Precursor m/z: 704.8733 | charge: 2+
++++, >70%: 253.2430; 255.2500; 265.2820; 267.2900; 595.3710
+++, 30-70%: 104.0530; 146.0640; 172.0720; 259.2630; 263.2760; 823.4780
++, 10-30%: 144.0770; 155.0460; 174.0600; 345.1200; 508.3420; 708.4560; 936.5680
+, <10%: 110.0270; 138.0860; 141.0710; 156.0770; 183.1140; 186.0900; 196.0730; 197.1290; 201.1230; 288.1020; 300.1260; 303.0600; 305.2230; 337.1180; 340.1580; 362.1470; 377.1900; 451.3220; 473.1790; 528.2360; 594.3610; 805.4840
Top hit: [Acetyl]-MNGQLDLSGK[TMTpro]
Reliability: 99%
Also possible: none found
Modifications: acetylation on the N-terminus and a TMTpro tag on K10
Mass error: -2.3 ppm
Share of listed intensity explained: 36%
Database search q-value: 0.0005
Precursor neutral mass: 1407.732 Da
Peak labels:
104.05  imm. M
146.06  a1
174.06  b1
288.10  b2
345.12  b3
451.32  y1
473.18  b4
508.34  y2
595.37  y3
708.46  y4
805.48  y5-H2O
823.48  y5
936.57  y6

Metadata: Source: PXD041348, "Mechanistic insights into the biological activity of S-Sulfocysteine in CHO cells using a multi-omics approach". Material from Cricetulus griseus was analysed. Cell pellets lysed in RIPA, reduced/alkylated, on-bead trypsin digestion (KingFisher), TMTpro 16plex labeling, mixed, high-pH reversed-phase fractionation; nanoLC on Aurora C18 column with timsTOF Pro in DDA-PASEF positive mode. Sample details: run type: fraction series; strain: CHO-K1 GS; material: cells; extract: tryptic peptides, high pH reversed-phase fraction; fraction: fraction 2. Protease used: trypsin. Instrument for these spectra: timsTOF Pro.